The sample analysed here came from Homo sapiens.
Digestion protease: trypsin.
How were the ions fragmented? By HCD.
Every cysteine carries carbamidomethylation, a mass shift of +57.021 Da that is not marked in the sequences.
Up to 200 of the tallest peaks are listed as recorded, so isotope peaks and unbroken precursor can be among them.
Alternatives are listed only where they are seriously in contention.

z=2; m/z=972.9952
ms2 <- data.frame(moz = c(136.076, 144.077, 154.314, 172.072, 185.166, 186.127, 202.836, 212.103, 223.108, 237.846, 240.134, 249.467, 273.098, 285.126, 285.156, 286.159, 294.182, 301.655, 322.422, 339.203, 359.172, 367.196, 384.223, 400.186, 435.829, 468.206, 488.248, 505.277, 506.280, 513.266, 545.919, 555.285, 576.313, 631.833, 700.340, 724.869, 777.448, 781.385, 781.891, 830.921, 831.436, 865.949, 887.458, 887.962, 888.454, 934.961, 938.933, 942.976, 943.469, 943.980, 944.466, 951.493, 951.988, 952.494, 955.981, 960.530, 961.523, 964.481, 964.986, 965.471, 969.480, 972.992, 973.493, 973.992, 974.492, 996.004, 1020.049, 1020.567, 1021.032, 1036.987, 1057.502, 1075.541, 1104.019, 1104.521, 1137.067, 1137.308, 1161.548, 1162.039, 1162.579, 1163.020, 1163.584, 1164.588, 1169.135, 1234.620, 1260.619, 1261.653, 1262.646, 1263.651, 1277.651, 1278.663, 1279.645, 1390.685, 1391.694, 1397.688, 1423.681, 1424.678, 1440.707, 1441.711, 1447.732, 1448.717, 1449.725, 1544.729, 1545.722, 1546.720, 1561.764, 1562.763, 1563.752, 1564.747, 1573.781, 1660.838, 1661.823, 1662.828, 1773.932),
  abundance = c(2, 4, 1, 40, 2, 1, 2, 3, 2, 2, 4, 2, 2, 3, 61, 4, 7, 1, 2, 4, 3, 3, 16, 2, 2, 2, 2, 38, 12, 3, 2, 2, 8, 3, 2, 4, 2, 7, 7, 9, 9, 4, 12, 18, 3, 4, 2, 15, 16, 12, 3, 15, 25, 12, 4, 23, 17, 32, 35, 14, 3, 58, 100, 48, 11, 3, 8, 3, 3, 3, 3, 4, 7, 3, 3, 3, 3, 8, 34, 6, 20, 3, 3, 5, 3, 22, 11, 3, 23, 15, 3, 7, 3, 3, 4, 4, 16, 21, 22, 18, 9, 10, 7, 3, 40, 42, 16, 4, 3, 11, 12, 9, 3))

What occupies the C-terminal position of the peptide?
Lysine, symbol K.

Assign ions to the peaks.
294.182,y2 +FK
505.277,y4 +PN
576.313,y5 +A
960.530,y8 +ERV
1075.541,y9 +D
1162.579,y10 +S
1261.653,y11 +V
1390.685,y12 +E
1447.732,y13 +G
1561.764,y14 +N
781.385,y14^2+
1660.838,y15 +V
830.921,y15^2+
1773.932,y16 +L
887.458,y16^2+
172.072,b1 +[+43.0058]-Q
285.156,b2 +L
384.223,b3 +V
555.285,b5 +NG
1440.707,b13
488.248,y4-NH3
1544.729,y14-NH3
367.196,b3-NH3
1423.681,b13-NH3
144.077,a1
964.481,prec-NH3^2+
972.992,prec^2+
212.103,int(PN)
359.172,int(PNF)
400.186,int(VNGE)
286.159,b2 13C
506.280,y4 13C
781.891,y14^2+ 13C
887.962,y16^2+ 13C
964.986,prec-NH3^2+ 13C
973.493,prec^2+ 13C
973.992,prec^2+ 13C2
974.492,prec^2+ 13C3
1163.584,y10 13C
1164.588,y10 13C2
1262.646,y11 13C
1263.651,y11 13C2
1391.694,y12 13C
1424.678,b13-NH3 13C
1441.711,b13 13C
1545.722,y14-NH3 13C
1546.720,y14-NH3 13C2
1562.763,y14 13C

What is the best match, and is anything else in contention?
[+43.0058]-QLVNGEVSDERVAPNFK [very high]